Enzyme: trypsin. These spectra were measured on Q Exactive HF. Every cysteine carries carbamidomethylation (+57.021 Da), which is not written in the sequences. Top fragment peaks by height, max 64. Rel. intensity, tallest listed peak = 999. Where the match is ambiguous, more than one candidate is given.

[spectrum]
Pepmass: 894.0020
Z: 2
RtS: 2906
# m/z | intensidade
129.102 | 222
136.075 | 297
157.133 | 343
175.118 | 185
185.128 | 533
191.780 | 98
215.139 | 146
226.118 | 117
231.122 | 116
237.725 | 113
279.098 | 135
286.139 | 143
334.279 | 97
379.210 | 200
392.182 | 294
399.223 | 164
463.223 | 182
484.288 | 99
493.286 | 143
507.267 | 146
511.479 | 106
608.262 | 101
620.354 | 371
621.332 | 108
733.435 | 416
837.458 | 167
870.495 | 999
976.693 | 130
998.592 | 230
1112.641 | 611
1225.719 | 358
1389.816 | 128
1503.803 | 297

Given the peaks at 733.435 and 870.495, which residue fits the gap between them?
A residue mass of 137.059, that of histidine (H), matches the observed gap of 137.060.

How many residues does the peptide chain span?
Its length is 15 residues.

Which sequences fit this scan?
IAVDYLNKHLLQGFR, probability 99%

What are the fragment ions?
870.495,y7
1112.641,y9
185.128,b2
733.435,y6
620.354,y5
1225.719,y10
157.133,a2
136.075,imm(Y)
1503.803,y12
392.182,internal DYL
998.592,y8
379.210,y3
175.118,y1
837.458,y14²⁺
399.223,b4
507.267,y4
286.139,internal AVD
493.286,internal LNKH
279.098,internal DY